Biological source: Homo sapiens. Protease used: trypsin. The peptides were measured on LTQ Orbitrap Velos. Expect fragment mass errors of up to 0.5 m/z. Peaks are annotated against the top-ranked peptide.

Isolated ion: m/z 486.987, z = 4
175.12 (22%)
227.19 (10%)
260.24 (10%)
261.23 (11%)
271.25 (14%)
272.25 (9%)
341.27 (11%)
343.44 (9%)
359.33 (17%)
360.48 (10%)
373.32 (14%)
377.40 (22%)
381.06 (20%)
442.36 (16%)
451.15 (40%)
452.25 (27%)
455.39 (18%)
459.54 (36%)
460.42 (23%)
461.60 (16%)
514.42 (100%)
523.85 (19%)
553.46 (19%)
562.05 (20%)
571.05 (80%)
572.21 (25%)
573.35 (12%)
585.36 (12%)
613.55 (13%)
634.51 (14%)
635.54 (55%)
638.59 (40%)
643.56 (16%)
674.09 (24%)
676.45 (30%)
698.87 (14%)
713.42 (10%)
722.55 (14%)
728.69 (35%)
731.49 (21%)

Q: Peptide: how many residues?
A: 18 residues long.

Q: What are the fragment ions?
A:
175.12	y1
377.40	y3
676.45	y6
585.36	b6
514.42	b10 2+
571.05	b11 2+
635.54	b12 2+
728.69	b14 2+
359.33	y3-H2O
562.05	b11-H2O 2+ or b16 3+

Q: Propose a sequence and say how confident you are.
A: RKGEGGTDPELEGELDSR (high, 99%)

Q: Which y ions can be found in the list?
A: y1, y3 and y6.

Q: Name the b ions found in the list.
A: b6, b10, b11, b12 and b14.

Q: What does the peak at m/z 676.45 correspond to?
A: The peak at m/z 676.45 is assigned to y6, which represents the last 6 residues (GELDSR), charge 1+.

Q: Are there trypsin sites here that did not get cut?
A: The number of missed sites is 2: after R1 and K2.